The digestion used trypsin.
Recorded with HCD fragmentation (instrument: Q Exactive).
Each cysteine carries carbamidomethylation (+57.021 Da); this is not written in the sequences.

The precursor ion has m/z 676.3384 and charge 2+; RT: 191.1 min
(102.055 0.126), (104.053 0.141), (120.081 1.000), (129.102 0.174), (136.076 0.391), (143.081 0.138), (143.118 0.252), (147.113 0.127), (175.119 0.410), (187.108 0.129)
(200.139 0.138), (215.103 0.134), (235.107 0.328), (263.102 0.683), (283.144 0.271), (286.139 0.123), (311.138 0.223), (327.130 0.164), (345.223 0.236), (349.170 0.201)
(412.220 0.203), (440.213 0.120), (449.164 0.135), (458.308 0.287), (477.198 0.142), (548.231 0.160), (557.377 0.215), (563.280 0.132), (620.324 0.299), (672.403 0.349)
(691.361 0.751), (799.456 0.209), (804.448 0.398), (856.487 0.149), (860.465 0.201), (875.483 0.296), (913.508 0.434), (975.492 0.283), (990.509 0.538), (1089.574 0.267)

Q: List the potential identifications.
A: FDVDAIASAISDK [99%]

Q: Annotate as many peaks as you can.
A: {"immonium F": 120.081, "y7": 691.361, "b2": 263.102, "y10": 990.509, "y8": 804.448, "a2": 235.107, "y6": 620.324, "y9": 875.483, "y11": 1089.574, "y3": 349.170, "y1-H2O": 129.102, "b5": 548.231, "b4": 477.198, "DV internal": 215.103, "DV-CO internal": 187.108, "y1": 147.113, "VDA internal": 286.139}
Looks chimeric with: AASFGMAGEEVDGMDVLAVR, charge 3, m/z 675.65; its peaks: b2 143.081, y1 175.119, y3 345.223, y4 458.308, y5 557.377, y6 672.403, y8 860.465, y9 975.492